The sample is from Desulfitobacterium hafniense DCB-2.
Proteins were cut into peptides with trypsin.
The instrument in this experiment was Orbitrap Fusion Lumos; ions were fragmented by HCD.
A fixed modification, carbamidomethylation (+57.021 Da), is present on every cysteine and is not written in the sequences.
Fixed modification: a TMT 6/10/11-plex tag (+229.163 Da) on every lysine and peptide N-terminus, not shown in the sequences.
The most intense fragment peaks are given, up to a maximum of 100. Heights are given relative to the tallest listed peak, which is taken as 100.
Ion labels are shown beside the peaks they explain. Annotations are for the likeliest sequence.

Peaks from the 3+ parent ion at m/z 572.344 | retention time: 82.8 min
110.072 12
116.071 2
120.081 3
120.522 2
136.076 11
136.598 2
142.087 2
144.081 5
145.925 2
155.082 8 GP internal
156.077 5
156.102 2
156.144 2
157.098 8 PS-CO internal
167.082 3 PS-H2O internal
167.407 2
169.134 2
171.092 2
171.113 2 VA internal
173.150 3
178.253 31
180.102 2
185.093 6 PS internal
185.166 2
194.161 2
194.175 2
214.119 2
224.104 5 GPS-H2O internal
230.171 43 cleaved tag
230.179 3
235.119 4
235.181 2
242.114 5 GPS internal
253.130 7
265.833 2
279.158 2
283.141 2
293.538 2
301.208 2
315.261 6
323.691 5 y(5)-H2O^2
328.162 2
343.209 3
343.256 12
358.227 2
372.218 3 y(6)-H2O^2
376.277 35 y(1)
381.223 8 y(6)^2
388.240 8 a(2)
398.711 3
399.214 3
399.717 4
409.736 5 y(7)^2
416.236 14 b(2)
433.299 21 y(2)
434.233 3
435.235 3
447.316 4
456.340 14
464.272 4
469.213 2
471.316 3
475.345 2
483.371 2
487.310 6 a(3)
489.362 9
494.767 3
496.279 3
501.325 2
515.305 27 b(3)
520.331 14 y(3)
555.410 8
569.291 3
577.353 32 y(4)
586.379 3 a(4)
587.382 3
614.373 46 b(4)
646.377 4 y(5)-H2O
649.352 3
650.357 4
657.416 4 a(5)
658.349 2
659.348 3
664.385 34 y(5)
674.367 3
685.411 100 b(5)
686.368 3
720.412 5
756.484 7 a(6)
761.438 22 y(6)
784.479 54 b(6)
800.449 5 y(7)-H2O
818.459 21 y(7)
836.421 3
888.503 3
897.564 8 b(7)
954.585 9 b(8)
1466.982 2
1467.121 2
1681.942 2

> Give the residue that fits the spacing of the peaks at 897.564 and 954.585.
Difference 57.021, in line with glycine (G) (residue mass 57.021).

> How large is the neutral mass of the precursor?
That works out to 1714.010 Da: (m/z − 1.00728) × 3.

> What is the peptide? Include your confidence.
* GEVVAVIGPSGSGK: 99%

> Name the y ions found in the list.
y1, y2, y3, y4, y5, y6 and y7.